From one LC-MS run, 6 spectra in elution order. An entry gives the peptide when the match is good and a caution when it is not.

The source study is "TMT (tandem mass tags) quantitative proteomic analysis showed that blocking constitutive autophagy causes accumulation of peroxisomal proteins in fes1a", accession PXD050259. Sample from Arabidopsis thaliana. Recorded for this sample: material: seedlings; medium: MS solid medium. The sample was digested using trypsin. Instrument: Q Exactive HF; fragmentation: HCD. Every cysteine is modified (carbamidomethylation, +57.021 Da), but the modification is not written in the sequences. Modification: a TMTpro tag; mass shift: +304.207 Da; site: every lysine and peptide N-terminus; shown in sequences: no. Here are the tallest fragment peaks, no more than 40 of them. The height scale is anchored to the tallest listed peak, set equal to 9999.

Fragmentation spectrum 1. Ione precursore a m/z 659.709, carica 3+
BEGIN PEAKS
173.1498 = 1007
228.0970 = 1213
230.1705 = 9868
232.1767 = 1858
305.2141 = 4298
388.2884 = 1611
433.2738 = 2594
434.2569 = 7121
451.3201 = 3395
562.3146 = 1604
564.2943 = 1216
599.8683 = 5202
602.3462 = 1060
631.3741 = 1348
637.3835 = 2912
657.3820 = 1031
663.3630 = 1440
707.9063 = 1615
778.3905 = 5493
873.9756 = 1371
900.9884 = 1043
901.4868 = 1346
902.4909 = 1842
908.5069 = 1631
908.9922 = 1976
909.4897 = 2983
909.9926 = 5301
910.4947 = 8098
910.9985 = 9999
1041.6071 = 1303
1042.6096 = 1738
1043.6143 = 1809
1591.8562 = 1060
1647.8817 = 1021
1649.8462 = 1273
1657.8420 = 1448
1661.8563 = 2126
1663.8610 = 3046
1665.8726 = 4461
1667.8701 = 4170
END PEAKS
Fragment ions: 451.3201: y1+ | 637.3835: y3+ | 599.8683: y5++ | 657.3820: y6++ | 707.9063: y7++ | 434.2569: b1+ | 562.3146: b2+ | 663.3630: b3+ | 778.3905: b4+ | 305.2141: tag ion
Top candidate: EQTN(deam)EKGEK at M+1 (confidence 90%)

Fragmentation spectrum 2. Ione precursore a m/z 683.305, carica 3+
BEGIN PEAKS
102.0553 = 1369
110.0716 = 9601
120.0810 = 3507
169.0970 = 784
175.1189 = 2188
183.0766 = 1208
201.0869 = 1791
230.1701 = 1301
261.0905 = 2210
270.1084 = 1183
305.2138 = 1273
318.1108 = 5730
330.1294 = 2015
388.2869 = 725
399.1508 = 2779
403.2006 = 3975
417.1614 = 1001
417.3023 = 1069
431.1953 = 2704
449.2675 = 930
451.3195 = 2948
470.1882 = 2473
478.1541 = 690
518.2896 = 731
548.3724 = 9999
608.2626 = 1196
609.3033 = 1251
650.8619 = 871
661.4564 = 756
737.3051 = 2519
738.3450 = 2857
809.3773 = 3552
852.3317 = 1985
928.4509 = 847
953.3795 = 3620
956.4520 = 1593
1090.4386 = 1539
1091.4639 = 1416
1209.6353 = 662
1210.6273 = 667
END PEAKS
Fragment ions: 175.1189: y1+ | 608.2626: y4+ | 737.3051: y5+ | 852.3317: y6+ | 953.3795: y7+ | 1090.4386: y8+ | 449.2675: b2+ | 609.3033: b3+ | 738.3450: b4+ | 809.3773: b5+ | 956.4520: b6+ | 478.1541: y3-NH3+ | 928.4509: a6+ | 183.0766: internal EA-H2O | 201.0869: internal EA | 102.0553: imm. E | 110.0716: imm. H | 120.0810: imm. F | 305.2138: tag ion
Top candidate: SGCEAFHTDELCCR at M+2 (confidence 90%)

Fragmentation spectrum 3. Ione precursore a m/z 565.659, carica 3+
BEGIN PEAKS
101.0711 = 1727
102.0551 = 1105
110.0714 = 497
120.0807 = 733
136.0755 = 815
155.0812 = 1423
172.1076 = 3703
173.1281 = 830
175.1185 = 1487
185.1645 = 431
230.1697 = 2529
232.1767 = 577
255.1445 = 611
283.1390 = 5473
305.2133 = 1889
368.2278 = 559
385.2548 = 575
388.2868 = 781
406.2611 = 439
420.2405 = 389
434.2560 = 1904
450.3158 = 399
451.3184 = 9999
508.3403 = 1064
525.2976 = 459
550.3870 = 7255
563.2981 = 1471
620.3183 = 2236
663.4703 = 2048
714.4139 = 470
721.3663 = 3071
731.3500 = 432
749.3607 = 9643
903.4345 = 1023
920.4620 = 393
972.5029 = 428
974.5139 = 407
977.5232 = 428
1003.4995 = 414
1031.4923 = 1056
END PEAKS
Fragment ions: 451.3184: y1+ | 550.3870: y2+ | 663.4703: y3+ | 434.2560: b1+ | 563.2981: b2+ | 620.3183: b3+ | 749.3607: b4+ | 903.4345: b6+ | 1031.4923: b7+ | 731.3500: b4-H2O+ | 406.2611: a1+ | 721.3663: a4+ | 1003.4995: a7+ | 155.0812: internal PG | 283.1390: internal PGQ | 101.0711: imm. Q | 102.0551: imm. E | 305.2133: tag ion
Top candidate: EEGEPGQIVK at M+1 (confidence 99%)

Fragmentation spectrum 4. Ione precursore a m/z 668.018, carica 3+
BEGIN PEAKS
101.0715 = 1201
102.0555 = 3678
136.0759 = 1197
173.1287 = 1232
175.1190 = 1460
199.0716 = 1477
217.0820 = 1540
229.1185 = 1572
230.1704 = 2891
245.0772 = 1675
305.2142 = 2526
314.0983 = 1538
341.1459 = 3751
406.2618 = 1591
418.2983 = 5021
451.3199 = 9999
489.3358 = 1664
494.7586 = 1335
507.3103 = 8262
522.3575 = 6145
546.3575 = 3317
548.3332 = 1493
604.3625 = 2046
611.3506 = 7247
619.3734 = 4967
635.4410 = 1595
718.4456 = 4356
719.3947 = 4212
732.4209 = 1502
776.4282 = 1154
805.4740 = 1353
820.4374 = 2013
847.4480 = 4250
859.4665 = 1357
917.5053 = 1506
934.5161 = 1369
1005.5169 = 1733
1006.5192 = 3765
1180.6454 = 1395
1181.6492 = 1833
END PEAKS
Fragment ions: 451.3199: y1+ | 611.3506: y2+ | 406.2618: b1+ | 507.3103: b2+ | 604.3625: b3+ | 732.4209: b4+ | 847.4480: b5+ | 341.1459: internal PQD | 101.0715: imm. Q | 102.0555: imm. E | 305.2142: tag ion
Top candidate: TTPQDVDESICK at M+1 (confidence 99%)

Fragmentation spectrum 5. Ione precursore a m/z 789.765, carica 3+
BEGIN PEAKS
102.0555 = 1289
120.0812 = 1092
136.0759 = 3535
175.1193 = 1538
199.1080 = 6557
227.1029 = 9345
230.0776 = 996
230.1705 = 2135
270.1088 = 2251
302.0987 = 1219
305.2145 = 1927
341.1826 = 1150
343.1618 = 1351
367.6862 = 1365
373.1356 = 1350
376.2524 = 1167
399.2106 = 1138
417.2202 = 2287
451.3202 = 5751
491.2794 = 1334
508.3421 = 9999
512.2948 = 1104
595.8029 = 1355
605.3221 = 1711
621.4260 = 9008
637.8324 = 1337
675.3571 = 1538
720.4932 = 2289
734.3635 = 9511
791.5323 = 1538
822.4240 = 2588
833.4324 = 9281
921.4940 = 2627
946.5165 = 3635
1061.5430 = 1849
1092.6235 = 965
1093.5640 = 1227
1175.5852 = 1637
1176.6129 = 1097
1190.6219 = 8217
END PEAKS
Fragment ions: 451.3202: y1+ | 508.3421: y2+ | 621.4260: y3+ | 720.4932: y4+ | 791.5323: y5+ | 1092.6235: y8+ | 376.2524: b1+ | 491.2794: b2+ | 605.3221: b3+ | 734.3635: b4+ | 833.4324: b5+ | 946.5165: b6+ | 1061.5430: b7+ | 1175.5852: b8+ | 230.0776: internal DN | 302.0987: internal N(deam)GE | 343.1618: internal NEV | 373.1356: internal N(deam)GEA | 102.0555: imm. E | 305.2145: tag ion
Top candidate: ADNEVIDNVN(deam)GEAVIGK at M+1 (confidence 90%)

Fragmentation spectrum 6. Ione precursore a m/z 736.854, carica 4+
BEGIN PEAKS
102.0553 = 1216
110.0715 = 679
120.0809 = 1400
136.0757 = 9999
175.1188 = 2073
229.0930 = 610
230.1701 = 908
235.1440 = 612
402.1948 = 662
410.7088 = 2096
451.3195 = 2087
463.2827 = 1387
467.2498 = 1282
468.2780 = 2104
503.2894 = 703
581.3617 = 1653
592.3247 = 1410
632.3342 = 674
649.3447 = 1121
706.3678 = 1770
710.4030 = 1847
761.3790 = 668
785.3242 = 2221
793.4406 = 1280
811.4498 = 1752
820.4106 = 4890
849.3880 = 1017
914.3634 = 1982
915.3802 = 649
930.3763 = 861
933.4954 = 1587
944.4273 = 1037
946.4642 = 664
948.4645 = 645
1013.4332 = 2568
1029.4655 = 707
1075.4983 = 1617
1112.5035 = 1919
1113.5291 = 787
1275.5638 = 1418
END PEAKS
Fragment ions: 175.1188: y1+ | 503.2894: y5+ | 632.3342: y6+ | 761.3790: y7+ | 946.4642: y9+ | 1075.4983: y10+ | 468.2780: b1+ | 581.3617: b2+ | 710.4030: b3+ | 811.4498: b4+ | 793.4406: b4-H2O+ | 102.0553: imm. E | 110.0715: imm. H | 136.0757: imm. Y
Top candidate: YIETYGSLNN(deam)GDHVENAEESLAGR at M+1 (confidence 70%); YIETYGSLN(deam)NGDHVENAEESLAGR at M+1 (confidence 15%)